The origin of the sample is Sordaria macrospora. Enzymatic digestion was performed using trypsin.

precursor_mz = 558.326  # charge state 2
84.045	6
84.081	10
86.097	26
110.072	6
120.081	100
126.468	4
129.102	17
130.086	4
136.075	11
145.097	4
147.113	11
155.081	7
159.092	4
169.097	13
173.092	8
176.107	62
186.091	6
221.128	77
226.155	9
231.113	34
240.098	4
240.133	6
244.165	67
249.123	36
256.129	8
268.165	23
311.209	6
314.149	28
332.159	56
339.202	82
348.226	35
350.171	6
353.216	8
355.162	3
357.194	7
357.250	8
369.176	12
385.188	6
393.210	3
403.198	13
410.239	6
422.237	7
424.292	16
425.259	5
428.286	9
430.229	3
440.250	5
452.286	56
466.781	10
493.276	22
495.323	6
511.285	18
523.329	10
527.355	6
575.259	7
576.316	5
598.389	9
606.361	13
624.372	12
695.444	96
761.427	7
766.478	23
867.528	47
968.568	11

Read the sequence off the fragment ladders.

The precursor, m/z 558.326 with charge state 2+, has neutral mass 1114.637 Da.

Take water plus a proton (19.018) as the start and read the y series from the C-terminus:
y1 147.113: +128.095 = K
y2 244.165: +97.052 = P
y3 357.250: +113.085 = L/I
y4 428.286: +71.036 = A
y5 527.355: +99.069 = V
y6 598.389: +71.034 = A
y7 695.444: +97.055 = P
y8 766.478: +71.034 = A
y9 867.528: +101.050 = T
y10 968.568: +101.040 = T
MH+ - last y ion: 147.08 = F

b series, read from the N-terminus, starting from a proton (1.007):
b2 249.123: +248.116 = a gap, perhaps F + T
b3 350.171: +101.048 = T

The peptide in the match is FTTAPAVAIPK, at 1114.639 Da by calculation. The mass differences alone cannot distinguish L from I.

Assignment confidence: near certain, 99%
Matched peaks: 147.113 is y1, 244.165 is y2, 357.250 is y3, 428.286 is y4, 527.355 is y5, 598.389 is y6, 695.444 is y7, 348.226 is y7++, 766.478 is y8, 867.528 is y9, 968.568 is y10, 249.123 is b2, 350.171 is b3, 129.102 is y1-H2O, 130.086 is y1-NH3, 226.155 is y2-H2O, 425.259 is y9-H2O++, 231.113 is b2-H2O, 332.159 is b3-H2O, 403.198 is b4-H2O, 221.128 is a2, 145.097 is int(TA-CO), 155.081 is int(TA-H2O), 169.097 is int(AP), 173.092 is int(TA), 240.133 is int(APA), 268.165 is int(PAV), 339.202 is int(APAV), 452.286 is int(PAVAI), 84.081 is imm(K-NH3), 86.097 is imm(L/I), 120.081 is imm(F)